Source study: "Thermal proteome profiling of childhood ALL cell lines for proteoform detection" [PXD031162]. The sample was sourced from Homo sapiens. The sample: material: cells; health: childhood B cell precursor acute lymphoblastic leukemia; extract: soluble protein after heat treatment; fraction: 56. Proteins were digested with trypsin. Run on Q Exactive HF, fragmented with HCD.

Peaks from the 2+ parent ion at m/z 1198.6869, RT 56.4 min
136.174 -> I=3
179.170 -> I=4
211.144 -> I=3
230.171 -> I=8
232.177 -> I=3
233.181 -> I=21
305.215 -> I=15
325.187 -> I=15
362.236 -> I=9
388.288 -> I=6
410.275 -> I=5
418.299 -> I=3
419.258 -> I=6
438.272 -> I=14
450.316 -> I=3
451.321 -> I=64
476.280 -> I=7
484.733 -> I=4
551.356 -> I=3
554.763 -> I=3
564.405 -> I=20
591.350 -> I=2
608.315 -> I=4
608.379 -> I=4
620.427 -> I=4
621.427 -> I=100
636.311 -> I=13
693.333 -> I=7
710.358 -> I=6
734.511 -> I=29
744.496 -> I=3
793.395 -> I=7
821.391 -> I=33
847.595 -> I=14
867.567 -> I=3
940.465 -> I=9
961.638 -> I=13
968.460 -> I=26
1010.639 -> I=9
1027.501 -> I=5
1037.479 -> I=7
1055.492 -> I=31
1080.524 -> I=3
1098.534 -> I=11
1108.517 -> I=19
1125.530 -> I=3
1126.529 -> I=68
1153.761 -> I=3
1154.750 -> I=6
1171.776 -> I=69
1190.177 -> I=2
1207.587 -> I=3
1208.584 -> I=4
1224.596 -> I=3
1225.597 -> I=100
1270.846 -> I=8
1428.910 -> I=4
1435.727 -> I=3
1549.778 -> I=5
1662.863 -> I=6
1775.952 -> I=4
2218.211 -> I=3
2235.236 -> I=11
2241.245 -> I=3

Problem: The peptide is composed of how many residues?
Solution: Its length is 18 residues.

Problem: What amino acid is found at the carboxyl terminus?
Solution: It is lysine (K).

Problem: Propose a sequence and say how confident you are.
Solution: [TMTpro]-GGGC[Carbamidomethyl]GQFSAVPLNLIGLK[TMTpro]
Est. probability: 99%

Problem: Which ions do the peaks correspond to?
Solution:
451.321,y1
564.405,y2
621.427,y3
734.511,y4
847.595,y5
961.638,y6
1171.776,y8
1270.846,y9
1428.910,y11
362.236,b1
419.258,b2
476.280,b3
636.311,b4
693.333,b5
821.391,b6
968.460,b7
1055.492,b8
1126.529,b9
1225.597,b10
1435.727,b12
1549.778,b13
1662.863,b14
1775.952,b15
1154.750,y8-NH3
1037.479,b8-H2O
1108.517,b9-H2O
1207.587,b10-H2O
608.315,a4
793.395,a6
940.465,a7
1027.501,a8
1098.534,a9
1190.177,parent-NH3^2
211.144,internal PL
325.187,internal PLN
438.272,internal PLNL
551.356,internal PLNLI
608.379,internal PLNLIG
305.215,intact tag
1208.584,b10-H2O+i

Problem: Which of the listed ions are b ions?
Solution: b1, b2, b3, b4, b5, b6, b7, b8, b9, b10, b12, b13, b14 and b15.